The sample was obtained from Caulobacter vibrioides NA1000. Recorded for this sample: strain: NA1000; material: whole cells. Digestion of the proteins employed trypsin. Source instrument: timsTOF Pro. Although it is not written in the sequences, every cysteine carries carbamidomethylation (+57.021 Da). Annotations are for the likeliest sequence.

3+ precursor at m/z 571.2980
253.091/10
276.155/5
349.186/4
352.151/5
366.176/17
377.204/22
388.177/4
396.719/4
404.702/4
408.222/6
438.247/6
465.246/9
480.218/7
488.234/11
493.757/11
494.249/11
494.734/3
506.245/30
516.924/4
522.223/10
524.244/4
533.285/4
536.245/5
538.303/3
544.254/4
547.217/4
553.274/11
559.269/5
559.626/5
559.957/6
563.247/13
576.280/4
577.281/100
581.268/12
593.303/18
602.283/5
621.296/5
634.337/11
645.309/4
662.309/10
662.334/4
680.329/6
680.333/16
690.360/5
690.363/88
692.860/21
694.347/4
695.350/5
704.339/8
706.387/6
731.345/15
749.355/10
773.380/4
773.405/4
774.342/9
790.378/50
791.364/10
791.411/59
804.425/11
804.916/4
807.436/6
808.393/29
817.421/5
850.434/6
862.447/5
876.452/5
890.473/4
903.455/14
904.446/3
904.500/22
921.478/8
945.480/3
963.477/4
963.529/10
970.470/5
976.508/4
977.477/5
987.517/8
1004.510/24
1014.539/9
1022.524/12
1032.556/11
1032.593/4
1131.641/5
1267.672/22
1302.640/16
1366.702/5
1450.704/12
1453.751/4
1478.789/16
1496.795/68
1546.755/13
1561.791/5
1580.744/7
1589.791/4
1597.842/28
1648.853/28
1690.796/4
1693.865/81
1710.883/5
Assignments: 276.155 [y_2] | 377.204 [y_3] | 506.245 [y_4] | 577.281 [y_5] | 690.363 [y_6] | 791.411 [y_7] | 904.500 [y_8] | 1032.556 [y_9] | 1496.795 [y_13] | 1597.842 [y_14] | 533.285 [y_14^3] | 581.268 [b_5] | 680.333 [b_6] | 808.393 [b_7] | 404.702 [b_7^2] | 921.478 [b_8] | 1022.524 [b_9] | 488.234 [y_4-H2O] | 559.269 [y_5-H2O] | 773.405 [y_7-H2O] | 1014.539 [y_9-H2O] | 1478.789 [y_13-H2O] | 790.378 [b_7-H2O] | 791.364 [b_7-NH3] | 904.446 [b_8-NH3] | 1004.510 [b_9-H2O] | 553.274 [a_5] | 253.091 [DH internal] | 366.176 [IDH internal] | 465.246 [IDHV internal] | 480.218 [DHVQ internal]
Top candidate: NTIDHVQITIAETEK, probability 99%
Mods: none
Molecular formula: C73H122N20O27
Calculated mass: 1710.8788 Da
Error: -3.9 ppm
Matched intensity: 55%
Backbone bonds with an ion: 11 of 14
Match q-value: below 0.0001
Taxon: Caulobacter vibrioides
Order not fixed by the main ion series: I3-H5, E14-K15